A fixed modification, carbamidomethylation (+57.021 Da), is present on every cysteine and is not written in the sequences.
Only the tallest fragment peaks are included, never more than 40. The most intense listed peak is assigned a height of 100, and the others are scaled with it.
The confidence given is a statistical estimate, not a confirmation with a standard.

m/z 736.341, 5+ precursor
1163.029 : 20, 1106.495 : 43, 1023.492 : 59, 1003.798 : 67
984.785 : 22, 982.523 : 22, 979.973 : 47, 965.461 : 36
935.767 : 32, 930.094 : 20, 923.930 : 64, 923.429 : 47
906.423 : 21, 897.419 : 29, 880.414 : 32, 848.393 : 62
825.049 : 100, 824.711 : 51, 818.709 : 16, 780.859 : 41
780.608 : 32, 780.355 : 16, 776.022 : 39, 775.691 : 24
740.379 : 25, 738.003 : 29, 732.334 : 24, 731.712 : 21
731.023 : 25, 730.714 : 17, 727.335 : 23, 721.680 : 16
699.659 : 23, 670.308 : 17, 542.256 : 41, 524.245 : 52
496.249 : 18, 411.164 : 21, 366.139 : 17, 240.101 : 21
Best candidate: EQGNIQGFNFAFIDGHYNYHTQQDDVQHLNK
P(correct): 0.90
Other candidates: none found
Elemental formula: C163H229N47O52; Monoisotopic mass: 3676.6720 Da; Explained intensity: 46%; Cleavages seen: 10 of 30; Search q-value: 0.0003; Residues the ladder does not order: E1-I5, F8-N9, G15-T21, Q22-K31
Marked peaks: {"y17^3+": 699.659, "y18^2+": 1106.495, "y18^3+": 738.003, "y19^2+": 1163.029, "y19^3+": 775.691, "y20^3+": 824.711, "y21^3+": 848.393, "y22^3+": 897.419, "b5": 542.256, "b6": 670.308, "b7": 727.335, "b21^3+": 818.709, "b2-H2O": 240.101, "b4-H2O": 411.164, "b5-H2O": 524.245, "y19^3+ M+1": 776.022, "y20^3+ M+1": 825.049}

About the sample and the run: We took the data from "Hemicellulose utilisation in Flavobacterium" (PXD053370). Origin (species): Flavobacterium sp. F52. Peptides were produced with trypsin as the protease. Instrument = Orbitrap Fusion.